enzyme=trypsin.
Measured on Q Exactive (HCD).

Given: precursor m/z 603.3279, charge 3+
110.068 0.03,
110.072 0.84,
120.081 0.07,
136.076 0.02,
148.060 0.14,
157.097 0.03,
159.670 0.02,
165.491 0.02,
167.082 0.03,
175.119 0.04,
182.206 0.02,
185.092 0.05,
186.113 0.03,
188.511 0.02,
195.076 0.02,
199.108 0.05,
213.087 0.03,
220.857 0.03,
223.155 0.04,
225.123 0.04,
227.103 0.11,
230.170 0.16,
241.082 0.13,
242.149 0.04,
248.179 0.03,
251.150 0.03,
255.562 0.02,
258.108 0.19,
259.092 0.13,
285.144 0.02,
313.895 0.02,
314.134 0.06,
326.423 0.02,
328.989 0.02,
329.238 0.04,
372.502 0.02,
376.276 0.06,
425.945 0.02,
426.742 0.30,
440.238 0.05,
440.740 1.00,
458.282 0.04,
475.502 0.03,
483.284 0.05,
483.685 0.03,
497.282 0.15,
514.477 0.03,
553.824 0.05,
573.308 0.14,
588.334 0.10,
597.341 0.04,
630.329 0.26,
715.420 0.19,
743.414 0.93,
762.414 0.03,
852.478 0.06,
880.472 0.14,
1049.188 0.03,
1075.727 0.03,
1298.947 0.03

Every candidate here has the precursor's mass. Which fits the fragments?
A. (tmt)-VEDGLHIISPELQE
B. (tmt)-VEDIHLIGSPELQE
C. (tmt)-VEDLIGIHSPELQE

Best fit: A

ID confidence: confident
Ion assignments: 148.06 = y1; 329.24 = b1; 458.28 = b2; 573.31 = b3; 630.33 = b4; 743.41 = b5; 880.47 = b6; 440.74 = b6²⁺; 497.28 = b7²⁺; 553.82 = b8²⁺; 597.34 = b9²⁺; 258.11 = y2-H2O; 259.09 = y2-NH3; 588.33 = b9-H2O²⁺; 715.42 = a5; 852.48 = a6; 157.10 = int. SP-CO; 167.08 = int. SP-H2O; 185.09 = int. SP; 199.11 = int. PE-CO; 223.16 = int. LH-CO; 227.10 = int. PE; 242.15 = int. LQ; 251.15 = int. LH; 314.13 = int. SPE; 110.07 = immonium H; 230.17 = cleaved tag